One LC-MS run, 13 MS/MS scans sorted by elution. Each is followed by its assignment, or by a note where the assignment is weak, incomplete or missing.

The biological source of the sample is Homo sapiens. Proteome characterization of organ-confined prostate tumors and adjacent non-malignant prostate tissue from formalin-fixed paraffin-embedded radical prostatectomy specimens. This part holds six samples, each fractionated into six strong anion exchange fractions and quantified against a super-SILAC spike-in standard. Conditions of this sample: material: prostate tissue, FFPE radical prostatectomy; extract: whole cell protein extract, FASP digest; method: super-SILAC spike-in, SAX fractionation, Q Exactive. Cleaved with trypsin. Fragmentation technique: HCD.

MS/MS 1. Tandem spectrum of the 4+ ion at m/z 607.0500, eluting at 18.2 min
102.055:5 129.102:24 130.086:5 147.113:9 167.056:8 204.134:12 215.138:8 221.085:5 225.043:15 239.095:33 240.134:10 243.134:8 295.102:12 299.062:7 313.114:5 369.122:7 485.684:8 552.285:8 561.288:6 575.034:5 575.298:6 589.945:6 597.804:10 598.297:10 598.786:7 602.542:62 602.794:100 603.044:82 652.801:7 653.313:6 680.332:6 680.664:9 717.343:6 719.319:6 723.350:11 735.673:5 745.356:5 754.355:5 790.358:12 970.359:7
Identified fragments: {"102.055": "a1", "129.102": "y1-H2O", "130.086": "y1-NH3", "147.113": "y1", "204.134": "y2", "240.134": "b2-H2O", "552.285": "b9-NH3²⁺", "602.542": "prec-NH3⁴⁺", "602.794": "prec-NH3⁴⁺ M+1", "603.044": "prec-NH3⁴⁺ M+2", "652.801": "y11²⁺", "719.319": "y6", "745.356": "b12-NH3²⁺", "790.358": "y7"}
Ranked matches:
  EKEHQVVRNEEQKAEQEEGK via the M+1 peak | 0.60
  EKEHQVVRN[Deamidated]EEQKAEQEEGK | 0.25
  EKEHQ[Deamidated]VVRNEEQKAEQEEGK | 0.05

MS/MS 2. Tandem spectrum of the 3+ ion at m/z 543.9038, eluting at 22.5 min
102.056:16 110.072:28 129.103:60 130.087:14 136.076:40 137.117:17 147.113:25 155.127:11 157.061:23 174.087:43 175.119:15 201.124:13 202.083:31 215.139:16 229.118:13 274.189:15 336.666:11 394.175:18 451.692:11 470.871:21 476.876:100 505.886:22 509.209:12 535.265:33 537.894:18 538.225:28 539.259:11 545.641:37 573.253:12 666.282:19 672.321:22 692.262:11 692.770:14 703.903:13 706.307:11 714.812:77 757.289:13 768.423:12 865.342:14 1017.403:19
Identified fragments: {"102.056": "imm. E", "110.072": "imm. H", "174.087": "a2", "175.119": "y1", "202.083": "b2", "336.666": "y5²⁺", "394.175": "y6²⁺", "451.692": "y7²⁺", "476.876": "y12³⁺", "505.886": "y13³⁺", "509.209": "y8²⁺", "535.265": "y4", "537.894": "prec-H2O³⁺", "538.225": "prec-NH3³⁺", "573.253": "y9²⁺", "666.282": "y11²⁺", "672.321": "y5", "706.307": "y12-NH3²⁺", "714.812": "y12²⁺", "1017.403": "y8"}
Ranked matches:
  NSPGEKN[Deamidated]DDHSSWR | 0.99
Elemental formula: C66H96N22O27; Monoisotopic mass: 1628.6815 Da; Intensity explained: 58%; Bond coverage: 10 of 13; Residues the ladder does not order: G4-E5, S11-W13

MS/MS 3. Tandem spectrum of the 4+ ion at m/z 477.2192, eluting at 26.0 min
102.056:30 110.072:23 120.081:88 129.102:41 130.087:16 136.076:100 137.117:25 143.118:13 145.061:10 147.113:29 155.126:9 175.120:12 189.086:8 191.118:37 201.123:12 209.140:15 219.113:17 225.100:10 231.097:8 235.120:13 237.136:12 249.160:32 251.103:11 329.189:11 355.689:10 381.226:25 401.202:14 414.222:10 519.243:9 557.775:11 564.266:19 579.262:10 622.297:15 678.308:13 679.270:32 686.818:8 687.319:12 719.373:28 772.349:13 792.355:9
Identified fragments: {"102.056": "imm. E", "110.072": "imm. H", "120.081": "imm. F", "129.102": "y1-H2O", "130.087": "y1-NH3", "136.076": "imm. Y", "145.061": "internal GS", "147.113": "y1", "191.118": "y3²⁺", "219.113": "b2", "235.120": "internal PH", "381.226": "y3", "557.775": "y9²⁺", "622.297": "y10²⁺", "678.308": "y11-NH3²⁺", "686.818": "y11²⁺", "687.319": "y11²⁺ M+1", "772.349": "y13²⁺"}
Ranked matches:
  FAGSGNEENRN[Deamidated]NAYPHK | 0.30
  FAGSGNEEN[Deamidated]RNNAYPHK | 0.30
  FAGSGNEENRNN[Deamidated]AYPHK | 0.30

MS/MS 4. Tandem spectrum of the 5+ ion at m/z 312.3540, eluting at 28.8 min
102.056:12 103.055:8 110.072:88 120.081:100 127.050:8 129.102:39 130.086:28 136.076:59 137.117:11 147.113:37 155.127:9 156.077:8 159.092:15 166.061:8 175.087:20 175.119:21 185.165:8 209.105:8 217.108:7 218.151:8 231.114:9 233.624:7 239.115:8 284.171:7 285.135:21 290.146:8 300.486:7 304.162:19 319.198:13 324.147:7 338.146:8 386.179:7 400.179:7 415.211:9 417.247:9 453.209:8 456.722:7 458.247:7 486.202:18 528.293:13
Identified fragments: {"102.056": "imm. E", "110.072": "imm. H", "120.081": "imm. F", "129.102": "y1-H2O", "130.086": "y1-NH3", "147.113": "y1", "159.092": "imm. W", "209.105": "internal AH", "233.624": "y4-H2O²⁺", "239.115": "internal HT", "284.171": "y2", "285.135": "b2", "324.147": "internal HW", "338.146": "internal HEA", "386.179": "b3"}
Ranked matches:
  FHTEVHWHEAHK | 0.90
Elemental formula: C72H96N22O18; Monoisotopic mass: 1556.7273 Da; Intensity explained: 56%; Bond coverage: 4 of 11; Residues the ladder does not order: F1-H2, E4-A10

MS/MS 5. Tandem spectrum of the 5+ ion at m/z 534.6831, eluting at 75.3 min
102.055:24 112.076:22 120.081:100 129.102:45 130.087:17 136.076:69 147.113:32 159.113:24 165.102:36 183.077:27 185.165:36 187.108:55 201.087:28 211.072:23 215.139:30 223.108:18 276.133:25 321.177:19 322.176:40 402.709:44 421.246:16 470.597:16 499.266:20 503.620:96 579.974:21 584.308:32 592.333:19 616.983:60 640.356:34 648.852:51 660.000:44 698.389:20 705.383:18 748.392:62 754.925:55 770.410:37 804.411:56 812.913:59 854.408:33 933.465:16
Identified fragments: {"102.055": "imm. E", "129.102": "y1-H2O", "130.087": "y1-NH3", "136.076": "imm. Y", "147.113": "y1", "321.177": "y3", "402.709": "y8²⁺", "470.597": "y13³⁺", "503.620": "y14³⁺", "592.333": "y6", "648.852": "y12²⁺", "754.925": "y14²⁺", "804.411": "y8"}
Ranked matches:
  [Acetyl]-ESYSVYVYKVLKQVHPDTGISSK | 0.90
Elemental formula: C122H189N29O38; Monoisotopic mass: 2668.3748 Da; Intensity explained: 37%; Bond coverage: 7 of 22; Residues the ladder does not order: E1-K9, K12-H15, P16-D17, T18-I20

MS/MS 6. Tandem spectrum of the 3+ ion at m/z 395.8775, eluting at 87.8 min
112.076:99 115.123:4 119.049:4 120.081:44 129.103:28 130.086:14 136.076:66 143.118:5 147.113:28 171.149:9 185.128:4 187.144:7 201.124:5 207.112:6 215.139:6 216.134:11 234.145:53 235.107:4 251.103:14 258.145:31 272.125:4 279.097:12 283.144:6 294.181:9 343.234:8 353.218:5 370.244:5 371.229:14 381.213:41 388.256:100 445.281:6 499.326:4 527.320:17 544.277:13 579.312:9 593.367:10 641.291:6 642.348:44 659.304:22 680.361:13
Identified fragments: {"120.081": "imm. F", "129.103": "y1-H2O", "130.086": "y1-NH3", "136.076": "imm. Y", "143.118": "a1", "147.113": "y1", "207.112": "internal FS-CO", "216.134": "y2-H2O", "234.145": "y2", "235.107": "internal FS", "251.103": "internal DY-CO", "258.145": "a2", "279.097": "internal DY", "371.229": "a3", "381.213": "y3", "499.326": "a4", "527.320": "b4", "544.277": "y4", "641.291": "y5-H2O", "642.348": "b5", "659.304": "y5"}
Ranked matches:
  [Acetyl]-KDLKDYFSK | 0.98
Elemental formula: C55H84N12O17; Monoisotopic mass: 1184.6077 Da; Intensity explained: 61%; Bond coverage: 5 of 8; Residues the ladder does not order: K1-K4

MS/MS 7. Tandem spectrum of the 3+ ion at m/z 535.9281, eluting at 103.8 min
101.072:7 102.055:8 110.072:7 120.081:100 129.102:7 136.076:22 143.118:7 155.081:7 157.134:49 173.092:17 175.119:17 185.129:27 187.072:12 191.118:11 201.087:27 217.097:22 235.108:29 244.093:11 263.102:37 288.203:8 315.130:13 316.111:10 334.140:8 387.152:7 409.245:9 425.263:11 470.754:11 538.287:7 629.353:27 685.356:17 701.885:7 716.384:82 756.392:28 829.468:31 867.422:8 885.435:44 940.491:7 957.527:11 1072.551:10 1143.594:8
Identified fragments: {"101.072": "imm. Q", "102.055": "imm. E", "110.072": "imm. H", "120.081": "imm. F", "173.092": "internal AE-CO", "175.119": "y1", "187.072": "internal DA", "201.087": "internal AE", "235.108": "a2", "244.093": "internal DQ", "263.102": "b2", "288.203": "y2", "315.130": "internal ADQ", "334.140": "b3", "387.152": "internal DAEA", "425.263": "y3", "470.754": "y8-NH3²⁺", "629.353": "y5", "716.384": "y6", "829.468": "y7", "957.527": "y8", "1072.551": "y9", "1143.594": "y10"}
Ranked matches:
  FDAEADQISGFHIR | 0.99
Elemental formula: C71H104N20O23; Monoisotopic mass: 1604.7583 Da; Intensity explained: 64%; Bond coverage: 11 of 13; Residues the ladder does not order: F1-D2, G10-F11

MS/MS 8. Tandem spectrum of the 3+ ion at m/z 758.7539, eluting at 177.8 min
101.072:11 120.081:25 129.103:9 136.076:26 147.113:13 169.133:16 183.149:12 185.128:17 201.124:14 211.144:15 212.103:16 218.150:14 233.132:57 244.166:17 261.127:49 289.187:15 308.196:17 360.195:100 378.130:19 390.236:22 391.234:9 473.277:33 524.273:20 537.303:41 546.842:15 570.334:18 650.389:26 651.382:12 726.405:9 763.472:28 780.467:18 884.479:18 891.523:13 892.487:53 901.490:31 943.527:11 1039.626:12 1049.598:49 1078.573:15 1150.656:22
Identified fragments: {"101.072": "imm. Q", "120.081": "imm. F", "129.103": "y1-H2O", "147.113": "y1", "183.149": "internal LP-CO", "201.124": "y2-NH3", "211.144": "internal LP", "218.150": "y2", "233.132": "a2", "261.127": "b2", "289.187": "y3", "308.196": "internal LPP", "360.195": "b3", "390.236": "y4", "473.277": "b4", "524.273": "internal PPLTD", "537.303": "y5", "570.334": "b5", "650.389": "y6", "763.472": "y7", "780.467": "b7", "891.523": "y8", "892.487": "y17-H2O²⁺", "901.490": "y17²⁺", "1049.598": "y10", "1150.656": "y11"}
Ranked matches:
  M[Oxidation]IVLPPLTDQTGTQLIFTAAK | 0.99
Elemental formula: C103H172N24O31S; Monoisotopic mass: 2273.2341 Da; Intensity explained: 77%; Bond coverage: 15 of 20; Residues the ladder does not order: M1-I2, P6-L7, T8-Q10, G12-T13

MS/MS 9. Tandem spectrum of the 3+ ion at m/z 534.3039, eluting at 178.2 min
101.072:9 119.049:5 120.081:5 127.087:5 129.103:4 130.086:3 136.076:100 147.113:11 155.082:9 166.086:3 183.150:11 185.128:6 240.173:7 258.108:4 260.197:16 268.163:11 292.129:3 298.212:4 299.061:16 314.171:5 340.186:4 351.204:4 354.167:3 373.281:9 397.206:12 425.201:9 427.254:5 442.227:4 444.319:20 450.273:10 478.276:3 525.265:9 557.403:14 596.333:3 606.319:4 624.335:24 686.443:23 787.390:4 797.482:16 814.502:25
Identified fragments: {"101.072": "imm. Q", "127.087": "a2", "129.103": "y1-H2O", "130.086": "y1-NH3", "136.076": "imm. Y", "147.113": "y1", "155.082": "b2", "185.128": "internal IA", "240.173": "a3", "258.108": "internal EQ", "260.197": "y2", "268.163": "b3", "292.129": "internal YQ", "298.212": "internal IAI", "314.171": "internal EIA", "340.186": "internal PIE", "373.281": "y3", "397.206": "b4", "427.254": "internal EIAI", "442.227": "internal QEIA", "444.319": "y4", "525.265": "b5", "557.403": "y5", "606.319": "b6-H2O", "624.335": "b6", "686.443": "y6", "787.390": "b7", "797.482": "y7-NH3", "814.502": "y7"}
Ranked matches:
  GPIEQVYQEIAILK | 0.99
Elemental formula: C74H121N17O22; Monoisotopic mass: 1599.8872 Da; Intensity explained: 83%; Bond coverage: 12 of 13; Residues the ladder does not order: G1-P2

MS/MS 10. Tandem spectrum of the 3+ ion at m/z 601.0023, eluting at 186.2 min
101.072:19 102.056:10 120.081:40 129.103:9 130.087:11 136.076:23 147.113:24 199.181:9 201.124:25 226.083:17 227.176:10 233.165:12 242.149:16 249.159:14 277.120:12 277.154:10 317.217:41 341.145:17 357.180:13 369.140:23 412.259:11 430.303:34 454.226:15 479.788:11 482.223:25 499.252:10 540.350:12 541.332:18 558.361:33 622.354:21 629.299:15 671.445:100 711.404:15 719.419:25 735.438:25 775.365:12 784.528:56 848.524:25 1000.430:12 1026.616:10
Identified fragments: {"101.072": "imm. Q", "102.056": "imm. E", "120.081": "imm. F", "129.103": "y1-H2O", "130.087": "y1-NH3", "147.113": "y1", "199.181": "internal LL-CO", "227.176": "internal LL", "242.149": "internal QL", "277.120": "internal FE", "317.217": "y3", "369.140": "b4-NH3", "412.259": "internal LQIG", "430.303": "y4", "482.223": "b5-NH3", "499.252": "b5", "541.332": "y5-NH3", "558.361": "y5", "629.299": "b6-NH3", "671.445": "y6", "775.365": "b7", "784.528": "y7", "1000.430": "b9-NH3"}
Ranked matches:
  NN[Deamidated]GVLFENQLLQIGLK | 0.95
Elemental formula: C81H133N21O25; Monoisotopic mass: 1799.9781 Da; Intensity explained: 66%; Bond coverage: 8 of 15; Residues the ladder does not order: N1-L5, F6-E7, N8-Q9, G14-L15

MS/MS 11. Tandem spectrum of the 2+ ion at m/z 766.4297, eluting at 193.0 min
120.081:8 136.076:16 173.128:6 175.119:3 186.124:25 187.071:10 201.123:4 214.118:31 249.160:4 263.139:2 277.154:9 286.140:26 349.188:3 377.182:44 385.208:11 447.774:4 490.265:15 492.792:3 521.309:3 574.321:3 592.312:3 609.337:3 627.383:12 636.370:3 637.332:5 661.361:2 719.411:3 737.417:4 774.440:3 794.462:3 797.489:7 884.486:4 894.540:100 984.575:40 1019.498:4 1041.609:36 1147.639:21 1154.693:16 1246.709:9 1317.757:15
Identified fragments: {"120.081": "imm. F", "136.076": "imm. Y", "175.119": "y1", "186.124": "a2", "214.118": "b2", "249.160": "internal YL-CO", "263.139": "internal VY", "277.154": "internal YL", "349.188": "a3", "377.182": "b3", "447.774": "y8²⁺", "490.265": "b4", "521.309": "y9²⁺", "609.337": "a5", "627.383": "y5", "637.332": "b5", "797.489": "y7", "894.540": "y8", "1041.609": "y9", "1154.693": "y10", "1317.757": "y11"}
Ranked matches:
  NVYLFPGIPELLR via the M+1 peak | 0.90
Elemental formula: C74H115N17O18; Monoisotopic mass: 1529.8606 Da; Intensity explained: 69%; Bond coverage: 7 of 12; Residues the ladder does not order: N1-V2, G7-I8, P9-L12

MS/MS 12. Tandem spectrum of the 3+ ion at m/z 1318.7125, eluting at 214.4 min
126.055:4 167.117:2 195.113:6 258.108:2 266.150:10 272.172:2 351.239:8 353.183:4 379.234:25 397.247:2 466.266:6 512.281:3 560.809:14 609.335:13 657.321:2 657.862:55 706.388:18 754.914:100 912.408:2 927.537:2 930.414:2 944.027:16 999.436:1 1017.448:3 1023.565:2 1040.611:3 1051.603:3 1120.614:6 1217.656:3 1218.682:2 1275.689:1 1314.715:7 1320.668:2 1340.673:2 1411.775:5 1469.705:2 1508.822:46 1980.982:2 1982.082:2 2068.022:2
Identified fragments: {"167.117": "internal PP-CO", "195.113": "internal PP", "258.108": "b3", "266.150": "internal PPA", "272.172": "y2", "353.183": "b4-H2O", "379.234": "internal PPAI", "512.281": "y10²⁺", "560.809": "y11²⁺", "609.335": "y12²⁺", "657.321": "b7", "657.862": "y13²⁺", "706.388": "y14²⁺", "754.914": "y15²⁺", "912.408": "b10-H2O", "930.414": "b10", "944.027": "y19²⁺", "999.436": "b11-H2O", "1017.448": "b11", "1023.565": "y10", "1120.614": "y11", "1217.656": "y12", "1314.715": "y13", "1340.673": "b14", "1411.775": "y14", "1469.705": "b15", "1508.822": "y15", "2068.022": "b21"}
Ranked matches:
  DAALSAQGSESPLLEDLGLLSPPAIPPPPPPPSQALSAPR | 0.90
Elemental formula: C177H285N45O57; Monoisotopic mass: 3953.0786 Da; Intensity explained: 90%; Bond coverage: 14 of 39; Residues the ladder does not order: D1-A3, L4-Q7, G8-E10, P12-L14, D16-S21, P22-I25, P31-A38, P39-R40

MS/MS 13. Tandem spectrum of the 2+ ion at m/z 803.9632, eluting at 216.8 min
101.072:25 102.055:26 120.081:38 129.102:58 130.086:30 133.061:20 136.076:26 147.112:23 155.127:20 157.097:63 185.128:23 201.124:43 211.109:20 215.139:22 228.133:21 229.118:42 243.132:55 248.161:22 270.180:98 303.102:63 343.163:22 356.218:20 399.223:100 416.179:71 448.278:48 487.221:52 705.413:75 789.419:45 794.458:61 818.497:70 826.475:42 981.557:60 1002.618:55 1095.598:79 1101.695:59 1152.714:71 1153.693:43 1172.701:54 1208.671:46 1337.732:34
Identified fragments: {"102.055": "imm. E", "129.102": "a1", "130.086": "y1-NH3", "136.076": "imm. Y", "147.112": "y1", "157.097": "b1", "201.124": "internal TV", "215.139": "internal LT", "228.133": "internal LN", "243.132": "internal IE", "248.161": "y2", "270.180": "b2", "356.218": "internal IEL", "399.223": "b3", "448.278": "y4", "705.413": "y7", "789.419": "b6", "818.497": "y8", "981.557": "y9", "1095.598": "y10", "1208.671": "y11", "1337.732": "y12"}
Ranked matches:
  [Carbamyl]-LIELNYLGTVSLTK | 0.90
Elemental formula: C73H123N17O23; Monoisotopic mass: 1605.8978 Da; Intensity explained: 58%; Bond coverage: 10 of 13; Residues the ladder does not order: G8-V10, S11-L12